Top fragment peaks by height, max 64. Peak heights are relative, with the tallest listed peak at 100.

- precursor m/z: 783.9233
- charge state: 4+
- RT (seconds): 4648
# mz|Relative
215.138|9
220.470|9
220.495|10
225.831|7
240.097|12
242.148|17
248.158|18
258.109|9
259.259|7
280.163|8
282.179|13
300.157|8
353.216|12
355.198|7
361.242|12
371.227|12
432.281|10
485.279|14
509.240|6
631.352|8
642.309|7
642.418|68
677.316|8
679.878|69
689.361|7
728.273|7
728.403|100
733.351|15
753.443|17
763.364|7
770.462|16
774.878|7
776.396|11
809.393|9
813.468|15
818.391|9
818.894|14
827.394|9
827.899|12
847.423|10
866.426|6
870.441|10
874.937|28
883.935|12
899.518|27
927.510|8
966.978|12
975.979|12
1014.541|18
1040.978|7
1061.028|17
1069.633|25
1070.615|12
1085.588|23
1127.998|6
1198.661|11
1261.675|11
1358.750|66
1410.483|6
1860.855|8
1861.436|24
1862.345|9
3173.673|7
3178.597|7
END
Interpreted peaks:
  248.158 y2
  361.242 y3
  432.281 y4
  642.418 y6
  770.462 y7
  899.518 y8
  1069.633 y10
  242.148 b3
  733.351 b14++
  827.394 b16++
  883.935 b17++
  975.979 b19++
  1061.028 b21++
  753.443 y7-NH3
  774.878 b15-H2O++
  818.391 b16-H2O++
  874.937 b17-H2O++
  966.978 b19-H2O++
  282.179 internal PLA
  355.198 internal PSLG
  371.227 internal SLGL
  818.894 b16-H2O++ M+1
  827.899 b16++ M+1
Plausible peptides: {"AVAPTMSLHGSHLYTSLPSLGLEQPLALTK": "90%"}
Elemental formula: C141H230N36O42S
Monoisotopic mass: 3131.6689 Da
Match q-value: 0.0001
Species: Homo sapiens

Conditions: The biological source of the sample is Homo sapiens. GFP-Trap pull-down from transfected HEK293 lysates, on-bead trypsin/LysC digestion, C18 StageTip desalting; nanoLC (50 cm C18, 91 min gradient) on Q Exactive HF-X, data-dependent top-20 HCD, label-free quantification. The sample: strain: HEK293; material: cell lysate; extract: GFP-Trap affinity pull-down. The sample was digested using trypsin. Mass spectrometer: Q Exactive HF-X. Fragmentation method: HCD.